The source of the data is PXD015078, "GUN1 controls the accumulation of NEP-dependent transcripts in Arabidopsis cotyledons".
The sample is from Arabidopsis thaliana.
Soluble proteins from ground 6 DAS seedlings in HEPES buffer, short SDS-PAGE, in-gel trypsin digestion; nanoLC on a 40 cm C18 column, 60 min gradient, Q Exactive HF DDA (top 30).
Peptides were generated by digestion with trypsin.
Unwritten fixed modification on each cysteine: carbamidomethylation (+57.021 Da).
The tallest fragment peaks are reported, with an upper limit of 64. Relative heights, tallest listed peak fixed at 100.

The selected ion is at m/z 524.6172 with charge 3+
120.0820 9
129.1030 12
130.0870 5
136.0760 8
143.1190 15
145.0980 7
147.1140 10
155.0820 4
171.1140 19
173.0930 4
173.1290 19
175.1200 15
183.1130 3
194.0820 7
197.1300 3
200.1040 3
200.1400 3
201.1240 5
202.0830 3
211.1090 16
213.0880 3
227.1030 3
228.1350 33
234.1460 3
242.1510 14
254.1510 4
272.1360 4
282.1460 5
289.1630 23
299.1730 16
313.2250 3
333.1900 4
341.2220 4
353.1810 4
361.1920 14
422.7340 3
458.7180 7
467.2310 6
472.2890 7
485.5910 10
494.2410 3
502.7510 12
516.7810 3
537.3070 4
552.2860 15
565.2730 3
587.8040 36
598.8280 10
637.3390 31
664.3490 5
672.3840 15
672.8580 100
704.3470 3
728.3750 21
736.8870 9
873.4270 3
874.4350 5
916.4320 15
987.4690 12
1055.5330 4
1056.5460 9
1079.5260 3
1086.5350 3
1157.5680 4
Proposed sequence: VQAVAVAPDRFENR
Confidence: confident
Other possibilities: none in contention
Molecular formula: C68H110N22O21
Theoretical neutral mass: 1570.8216 Da
Precursor mass error: +5.2 ppm
Matched intensity: 72%
Residues whose order the peaks leave open: P8-D9, F11-E12
Assigned peaks:
| m/z | ion |
|---|---|
| 120.0820 | imm(F) |
| 143.1190 | int AV-CO |
| 171.1140 | int AV |
| 175.1200 | y1 |
| 200.1040 | int QA |
| 200.1400 | a2 |
| 211.1090 | b2-NH3 |
| 213.0880 | int PD |
| 228.1350 | b2 |
| 242.1510 | int AVA |
| 272.1360 | y2-NH3 |
| 282.1460 | b3-NH3 |
| 289.1630 | y2 |
| 299.1730 | b3 |
| 341.2220 | int AVAV |
| 361.1920 | y5++ |
| 458.7180 | y7-NH3++ |
| 467.2310 | y7++ |
| 494.2410 | y8-NH3++ |
| 502.7510 | y8++ |
| 552.2860 | y9++ |
| 565.2730 | y4 |
| 587.8040 | y10++ |
| 637.3390 | y11++ |
| 664.3490 | y12-NH3++ |
| 672.8580 | y12++ |
| 704.3470 | y5-NH3 |
| 728.3750 | y13-NH3++ |
| 736.8870 | y13++ |
| 916.4320 | y7-NH3 |
| 987.4690 | y8-NH3 |
| 1086.5350 | y9-NH3 |
| 1157.5680 | y10-NH3 |